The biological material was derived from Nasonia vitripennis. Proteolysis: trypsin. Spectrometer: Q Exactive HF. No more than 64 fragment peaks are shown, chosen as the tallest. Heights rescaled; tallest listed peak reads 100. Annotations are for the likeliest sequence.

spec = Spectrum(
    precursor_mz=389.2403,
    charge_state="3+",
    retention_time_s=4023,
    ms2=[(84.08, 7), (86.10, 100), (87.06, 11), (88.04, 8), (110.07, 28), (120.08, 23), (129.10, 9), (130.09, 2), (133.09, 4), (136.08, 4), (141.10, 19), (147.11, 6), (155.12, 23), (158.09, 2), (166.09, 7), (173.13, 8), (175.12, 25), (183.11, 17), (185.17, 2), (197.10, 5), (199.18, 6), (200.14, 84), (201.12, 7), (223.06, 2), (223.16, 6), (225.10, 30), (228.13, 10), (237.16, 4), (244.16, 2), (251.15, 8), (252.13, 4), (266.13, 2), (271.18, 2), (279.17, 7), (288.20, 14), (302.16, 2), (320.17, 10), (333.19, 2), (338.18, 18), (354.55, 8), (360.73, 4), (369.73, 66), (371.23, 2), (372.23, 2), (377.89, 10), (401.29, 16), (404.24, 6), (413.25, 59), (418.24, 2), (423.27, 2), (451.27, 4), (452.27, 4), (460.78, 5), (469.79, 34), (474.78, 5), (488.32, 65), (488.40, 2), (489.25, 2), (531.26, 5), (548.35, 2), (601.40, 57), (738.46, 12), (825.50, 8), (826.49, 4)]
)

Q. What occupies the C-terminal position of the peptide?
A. It is arginine (R).

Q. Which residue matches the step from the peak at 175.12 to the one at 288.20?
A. The match is leucine or isoleucine (L/I): gap 113.08, residue mass 113.08.

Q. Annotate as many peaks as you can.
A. 175.12 is y1, 288.20 is y2, 401.29 is y3, 488.32 is y4, 601.40 is y5, 738.46 is y6, 369.73 is y6++, 825.50 is y7, 413.25 is y7++, 469.79 is y8++, 228.13 is b2, 158.09 is y1-NH3, 271.18 is y2-NH3, 360.73 is y6-H2O++, 404.24 is y7-H2O++, 460.78 is y8-H2O++, 87.06 is a1, 200.14 is a2, 173.13 is LS-CO internal, 183.11 is LS-H2O internal, 197.10 is SH-CO internal, 201.12 is LS internal, 223.16 is HL-CO internal, 225.10 is SH internal, 251.15 is HL internal, 320.17 is LSH-H2O internal, 338.18 is LSH internal, 451.27 is ILSH internal, 86.10 is imm(L/I), 110.07 is imm(H)

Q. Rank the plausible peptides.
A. NILSHLSLLR [99%]

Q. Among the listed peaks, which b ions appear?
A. b2.

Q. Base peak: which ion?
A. The annotation at m/z 86.10 is imm(L/I), which stands for the immonium ion of leucine or isoleucine.

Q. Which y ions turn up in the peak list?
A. y1, y2, y3, y4, y5, y6, y7 and y8.